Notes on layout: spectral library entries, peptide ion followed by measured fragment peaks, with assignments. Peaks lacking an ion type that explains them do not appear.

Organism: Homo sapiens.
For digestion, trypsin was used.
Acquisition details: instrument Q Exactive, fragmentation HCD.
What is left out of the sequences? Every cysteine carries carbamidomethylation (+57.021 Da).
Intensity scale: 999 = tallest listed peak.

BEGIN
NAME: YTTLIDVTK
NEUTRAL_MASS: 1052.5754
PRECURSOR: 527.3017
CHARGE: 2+
m/z, I(rel), ion
74.061, 84, immonium T
84.082, 158, immonium K-NH3
86.097, 999, immonium L/I
129.104, 400, y1-H2O
136.077, 455, immonium Y
147.115, 121, y1
237.126, 205, a2
248.164, 58, y2
265.122, 60, b2
347.232, 68, y3
462.262, 67, y4
575.346, 95, y5
688.431, 58, y6
789.484, 149, y7
890.521, 53, y8
END
Chance of being right: 0.99